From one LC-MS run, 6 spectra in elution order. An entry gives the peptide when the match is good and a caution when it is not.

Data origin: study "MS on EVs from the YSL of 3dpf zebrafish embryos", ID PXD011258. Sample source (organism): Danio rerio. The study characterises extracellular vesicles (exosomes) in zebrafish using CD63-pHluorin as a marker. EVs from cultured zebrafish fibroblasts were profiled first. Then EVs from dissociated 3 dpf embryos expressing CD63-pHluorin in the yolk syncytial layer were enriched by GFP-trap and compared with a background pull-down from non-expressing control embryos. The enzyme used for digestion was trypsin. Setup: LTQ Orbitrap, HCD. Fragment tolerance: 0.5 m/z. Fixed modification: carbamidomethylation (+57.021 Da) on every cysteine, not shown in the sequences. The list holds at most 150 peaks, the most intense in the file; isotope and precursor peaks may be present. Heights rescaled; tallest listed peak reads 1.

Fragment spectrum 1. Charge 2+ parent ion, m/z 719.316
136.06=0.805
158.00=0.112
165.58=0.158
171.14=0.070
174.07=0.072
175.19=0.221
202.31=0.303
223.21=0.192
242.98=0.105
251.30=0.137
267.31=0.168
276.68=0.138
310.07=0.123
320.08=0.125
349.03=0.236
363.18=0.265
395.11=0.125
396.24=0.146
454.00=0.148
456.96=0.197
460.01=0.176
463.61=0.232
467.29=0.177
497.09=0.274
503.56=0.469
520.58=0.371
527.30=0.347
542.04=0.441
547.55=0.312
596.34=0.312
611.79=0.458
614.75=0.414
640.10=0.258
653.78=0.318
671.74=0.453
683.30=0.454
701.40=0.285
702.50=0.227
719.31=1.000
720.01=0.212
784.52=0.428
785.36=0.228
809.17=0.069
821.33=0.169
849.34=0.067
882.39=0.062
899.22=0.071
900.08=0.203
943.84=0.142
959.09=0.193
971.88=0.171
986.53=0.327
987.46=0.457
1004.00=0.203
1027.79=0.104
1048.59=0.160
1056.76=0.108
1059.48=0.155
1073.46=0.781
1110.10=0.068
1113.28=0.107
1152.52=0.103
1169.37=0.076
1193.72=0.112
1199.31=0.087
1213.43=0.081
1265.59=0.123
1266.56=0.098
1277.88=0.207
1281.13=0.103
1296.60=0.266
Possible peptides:
- NSYSSDETPGQPR [0.99]
Ion assignments:
175.19 → y1
784.52 → y7
986.53 → y9
1073.46 → y10
202.31 → b2
882.39 → y8-NH3
174.07 → a2
136.06 → imm. Y
785.36 → y7 M+1

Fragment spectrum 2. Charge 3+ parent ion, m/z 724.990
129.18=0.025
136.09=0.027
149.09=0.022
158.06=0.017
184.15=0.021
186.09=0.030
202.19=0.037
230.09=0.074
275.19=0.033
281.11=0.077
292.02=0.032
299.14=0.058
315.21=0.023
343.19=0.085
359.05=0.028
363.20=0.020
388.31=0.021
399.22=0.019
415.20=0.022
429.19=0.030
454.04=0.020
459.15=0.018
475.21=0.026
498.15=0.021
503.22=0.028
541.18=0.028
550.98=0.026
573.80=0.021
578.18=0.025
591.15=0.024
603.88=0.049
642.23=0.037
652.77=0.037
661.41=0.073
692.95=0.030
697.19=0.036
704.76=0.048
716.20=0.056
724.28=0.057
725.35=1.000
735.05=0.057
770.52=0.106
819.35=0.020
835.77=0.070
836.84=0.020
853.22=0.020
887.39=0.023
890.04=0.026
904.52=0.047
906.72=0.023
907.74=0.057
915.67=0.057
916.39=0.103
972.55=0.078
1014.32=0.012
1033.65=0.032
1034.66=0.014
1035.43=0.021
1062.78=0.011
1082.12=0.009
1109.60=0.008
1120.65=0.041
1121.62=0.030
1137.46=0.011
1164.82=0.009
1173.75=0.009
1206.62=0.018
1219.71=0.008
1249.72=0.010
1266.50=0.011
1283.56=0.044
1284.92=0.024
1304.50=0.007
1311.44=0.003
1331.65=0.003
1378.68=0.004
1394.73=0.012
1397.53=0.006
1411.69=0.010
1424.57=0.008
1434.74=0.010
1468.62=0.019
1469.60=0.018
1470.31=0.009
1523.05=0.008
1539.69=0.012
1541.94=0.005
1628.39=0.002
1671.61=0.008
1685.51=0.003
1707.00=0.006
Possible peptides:
- NDLCMAGQYSEQDGESLKK [0.99]
Ion assignments:
275.19 → y2
388.31 → y3
661.41 → y6
904.52 → y8
1033.65 → y9
1120.65 → y10
1283.56 → y11
642.23 → y11++
1411.69 → y12
1468.62 → y13
735.05 → y13++
1539.69 → y14
770.52 → y14++
835.77 → y15++
916.39 → y16++
972.55 → y17++
230.09 → b2
343.19 → b3
503.22 → b4
1397.53 → b12
1014.32 → b18++
887.39 → y8-NH3
1035.43 → b9-H2O
202.19 → a2
315.21 → a3
136.09 → imm. Y
1034.66 → y9 M+1
1121.62 → y10 M+1
1469.60 → y13 M+1

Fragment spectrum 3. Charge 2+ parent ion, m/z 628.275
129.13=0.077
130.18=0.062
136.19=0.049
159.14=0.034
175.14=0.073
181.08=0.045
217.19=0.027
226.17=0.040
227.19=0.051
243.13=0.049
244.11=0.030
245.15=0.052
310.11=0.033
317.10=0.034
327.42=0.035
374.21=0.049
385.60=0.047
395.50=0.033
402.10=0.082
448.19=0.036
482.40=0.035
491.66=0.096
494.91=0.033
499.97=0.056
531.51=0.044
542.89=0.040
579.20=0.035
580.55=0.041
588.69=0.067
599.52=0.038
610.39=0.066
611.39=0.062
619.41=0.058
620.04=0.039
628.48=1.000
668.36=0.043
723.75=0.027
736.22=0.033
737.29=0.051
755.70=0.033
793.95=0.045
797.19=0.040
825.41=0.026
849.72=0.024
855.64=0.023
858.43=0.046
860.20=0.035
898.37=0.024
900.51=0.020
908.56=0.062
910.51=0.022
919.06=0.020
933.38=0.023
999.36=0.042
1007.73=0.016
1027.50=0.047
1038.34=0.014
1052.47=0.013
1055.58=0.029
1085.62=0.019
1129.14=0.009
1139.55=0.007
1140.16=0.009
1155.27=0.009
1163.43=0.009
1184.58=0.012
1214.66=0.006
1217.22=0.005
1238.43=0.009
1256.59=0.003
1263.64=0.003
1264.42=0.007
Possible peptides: unknown

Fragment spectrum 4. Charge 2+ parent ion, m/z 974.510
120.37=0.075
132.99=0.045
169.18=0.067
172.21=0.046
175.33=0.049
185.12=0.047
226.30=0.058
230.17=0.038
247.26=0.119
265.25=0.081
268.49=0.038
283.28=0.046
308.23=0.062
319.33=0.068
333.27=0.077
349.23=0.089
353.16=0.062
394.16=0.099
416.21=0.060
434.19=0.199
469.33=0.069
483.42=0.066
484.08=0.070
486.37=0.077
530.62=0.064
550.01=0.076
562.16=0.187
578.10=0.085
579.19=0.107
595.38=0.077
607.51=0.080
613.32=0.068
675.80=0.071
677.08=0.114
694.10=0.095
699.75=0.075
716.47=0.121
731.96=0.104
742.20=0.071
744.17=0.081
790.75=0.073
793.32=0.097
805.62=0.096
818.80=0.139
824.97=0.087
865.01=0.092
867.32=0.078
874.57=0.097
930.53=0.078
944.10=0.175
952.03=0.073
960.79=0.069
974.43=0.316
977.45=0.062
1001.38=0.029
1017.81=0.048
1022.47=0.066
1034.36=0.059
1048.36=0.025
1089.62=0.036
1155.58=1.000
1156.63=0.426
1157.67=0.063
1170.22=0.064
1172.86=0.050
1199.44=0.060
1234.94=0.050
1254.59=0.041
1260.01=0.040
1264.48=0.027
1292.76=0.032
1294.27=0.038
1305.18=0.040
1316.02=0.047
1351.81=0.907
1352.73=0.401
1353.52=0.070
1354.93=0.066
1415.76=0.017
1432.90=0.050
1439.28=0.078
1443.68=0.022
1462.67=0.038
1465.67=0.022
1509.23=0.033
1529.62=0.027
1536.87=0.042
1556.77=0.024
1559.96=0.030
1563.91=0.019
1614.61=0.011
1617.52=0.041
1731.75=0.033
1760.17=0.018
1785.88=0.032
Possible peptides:
- YTFGQPVPGQVLVQVCR [0.99]
Ion assignments:
434.19 → y3
562.16 → y4
1001.38 → y8
1155.58 → y10
578.10 → y10++
1254.59 → y11
1351.81 → y12
1536.87 → y14
265.25 → b2
469.33 → b4
694.10 → b6
793.32 → b7
416.21 → y3-H2O
1462.67 → y13-NH3
247.26 → b2-H2O
394.16 → b3-H2O
579.19 → b5-H2O
930.53 → b9-NH3
1156.63 → y10 M+1
1352.73 → y12 M+1

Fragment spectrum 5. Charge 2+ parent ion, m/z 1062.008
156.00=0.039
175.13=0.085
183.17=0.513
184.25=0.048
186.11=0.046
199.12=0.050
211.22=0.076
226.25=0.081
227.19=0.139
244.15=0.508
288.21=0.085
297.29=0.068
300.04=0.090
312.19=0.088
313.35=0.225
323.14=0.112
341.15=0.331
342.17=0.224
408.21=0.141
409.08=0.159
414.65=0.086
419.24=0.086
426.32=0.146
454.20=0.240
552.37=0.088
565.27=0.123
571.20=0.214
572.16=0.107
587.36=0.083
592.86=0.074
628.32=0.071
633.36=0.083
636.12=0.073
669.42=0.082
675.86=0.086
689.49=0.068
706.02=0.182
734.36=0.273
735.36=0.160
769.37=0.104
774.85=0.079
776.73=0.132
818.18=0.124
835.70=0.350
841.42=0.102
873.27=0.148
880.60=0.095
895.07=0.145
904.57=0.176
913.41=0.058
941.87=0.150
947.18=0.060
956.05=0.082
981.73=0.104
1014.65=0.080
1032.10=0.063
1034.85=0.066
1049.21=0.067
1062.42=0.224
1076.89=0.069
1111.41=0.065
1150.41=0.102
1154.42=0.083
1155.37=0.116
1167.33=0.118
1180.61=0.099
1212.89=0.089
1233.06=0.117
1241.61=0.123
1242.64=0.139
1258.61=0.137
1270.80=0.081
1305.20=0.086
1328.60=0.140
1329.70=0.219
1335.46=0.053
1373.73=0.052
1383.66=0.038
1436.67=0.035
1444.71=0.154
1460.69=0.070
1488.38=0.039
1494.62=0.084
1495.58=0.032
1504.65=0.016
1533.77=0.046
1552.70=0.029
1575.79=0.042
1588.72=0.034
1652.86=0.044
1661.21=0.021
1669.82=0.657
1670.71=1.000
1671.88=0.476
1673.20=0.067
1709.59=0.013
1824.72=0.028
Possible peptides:
- ENPIPEDSSSYGIYPWLR [0.99]
Ion assignments:
175.13 → y1
288.21 → y2
571.20 → y4
734.36 → y5
904.57 → y7
1241.61 → y10
1328.60 → y11
1669.82 → y14
835.70 → y14++
244.15 → b2
341.15 → b3
454.20 → b4
1552.70 → b14
1652.86 → y14-NH3
227.19 → b2-NH3
323.14 → b3-H2O
1258.61 → b12-H2O
426.32 → a4
572.16 → y4 M+1
735.36 → y5 M+1

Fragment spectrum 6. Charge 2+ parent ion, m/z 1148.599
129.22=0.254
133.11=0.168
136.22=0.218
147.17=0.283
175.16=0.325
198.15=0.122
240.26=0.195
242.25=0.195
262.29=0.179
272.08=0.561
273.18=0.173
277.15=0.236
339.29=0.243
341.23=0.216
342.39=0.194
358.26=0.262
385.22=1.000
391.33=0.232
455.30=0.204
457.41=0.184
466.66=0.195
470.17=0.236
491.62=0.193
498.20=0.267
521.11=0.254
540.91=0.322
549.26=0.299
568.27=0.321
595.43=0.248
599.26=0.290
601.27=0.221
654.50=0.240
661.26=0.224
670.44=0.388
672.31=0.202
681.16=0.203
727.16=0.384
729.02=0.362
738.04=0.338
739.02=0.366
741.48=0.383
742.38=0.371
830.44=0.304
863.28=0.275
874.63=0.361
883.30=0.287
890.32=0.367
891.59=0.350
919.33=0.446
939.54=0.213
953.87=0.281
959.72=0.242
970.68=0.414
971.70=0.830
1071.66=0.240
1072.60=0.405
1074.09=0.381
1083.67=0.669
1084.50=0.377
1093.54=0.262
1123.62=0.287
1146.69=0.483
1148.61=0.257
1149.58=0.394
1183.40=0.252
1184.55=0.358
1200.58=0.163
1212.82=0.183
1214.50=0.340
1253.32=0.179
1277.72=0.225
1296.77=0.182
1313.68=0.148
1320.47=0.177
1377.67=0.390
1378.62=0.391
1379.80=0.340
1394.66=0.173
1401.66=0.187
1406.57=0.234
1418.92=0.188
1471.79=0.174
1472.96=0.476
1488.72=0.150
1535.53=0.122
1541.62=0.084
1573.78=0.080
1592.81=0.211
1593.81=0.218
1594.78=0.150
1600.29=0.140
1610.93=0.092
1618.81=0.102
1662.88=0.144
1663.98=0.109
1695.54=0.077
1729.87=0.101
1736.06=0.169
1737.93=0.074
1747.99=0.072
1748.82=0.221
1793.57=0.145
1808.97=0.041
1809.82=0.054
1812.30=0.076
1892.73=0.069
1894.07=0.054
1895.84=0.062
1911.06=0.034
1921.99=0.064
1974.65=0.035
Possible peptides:
- GSLQYEFASEILQTPIQLMK [0.45]
- GSLQYEFASEILQTPLQLMK [0.45]
Ion assignments, taking the likeliest candidate:
147.17 → y1
391.33 → y3
830.44 → y7
1071.66 → y9
1184.55 → y10
1313.68 → y11
1471.79 → y13
1618.81 → y14
1747.99 → y15
874.63 → y15++
1911.06 → y16
549.26 → b5
129.22 → y1-H2O
1296.77 → y11-NH3
1729.87 → y15-H2O
1894.07 → y16-NH3
240.26 → b3-H2O
661.26 → b6-NH3
358.26 → a4
136.22 → imm. Y